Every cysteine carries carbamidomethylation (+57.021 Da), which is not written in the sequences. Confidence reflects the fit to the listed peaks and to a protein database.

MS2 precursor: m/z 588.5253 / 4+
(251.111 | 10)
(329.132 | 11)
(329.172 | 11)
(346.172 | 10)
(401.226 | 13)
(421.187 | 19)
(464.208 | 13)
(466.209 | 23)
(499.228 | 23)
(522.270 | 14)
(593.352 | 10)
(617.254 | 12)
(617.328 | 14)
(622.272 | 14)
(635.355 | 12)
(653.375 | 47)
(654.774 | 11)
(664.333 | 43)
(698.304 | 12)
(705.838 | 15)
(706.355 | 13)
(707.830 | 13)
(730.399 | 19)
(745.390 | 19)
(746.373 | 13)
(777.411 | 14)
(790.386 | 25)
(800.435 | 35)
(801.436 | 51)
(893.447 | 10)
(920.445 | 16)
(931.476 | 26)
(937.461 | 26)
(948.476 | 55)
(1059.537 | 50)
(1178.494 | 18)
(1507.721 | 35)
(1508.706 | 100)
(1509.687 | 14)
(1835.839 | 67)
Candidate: LNCKPCAPGMYQMFHDLLR
Certainty: 0.90
Modified residues: only the fixed ones
Formula: C102H159N29O27S4
Precursor error: -5.2 ppm
Intensity explained: 32%
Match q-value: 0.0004
Precursor neutral mass: 2350.072 Da
Order not shown by the fragments: L1-K4, P5-A7, G9-Y11, H15-R19
What each peak is:
  499.228 b4-NH3
  635.355 y5-H2O
  653.375 y5
  705.838 y11++
  800.435 y6
  931.476 y7
  1059.537 y8
  1507.721 y12
  1835.839 y15

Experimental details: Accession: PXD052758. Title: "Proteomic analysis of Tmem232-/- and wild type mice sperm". Sample organism: Mus musculus. Experimental condition: material: sperm from caudal epididymis; time: 8 weeks old; multiplexed genotypes: Tmem232 knockout and wild type. Proteolysis: trypsin. Analysis was carried out on timsTOF Pro. The peak lists were processed by MaxQuant, which moves fragments of known charge to their 1+ m/z.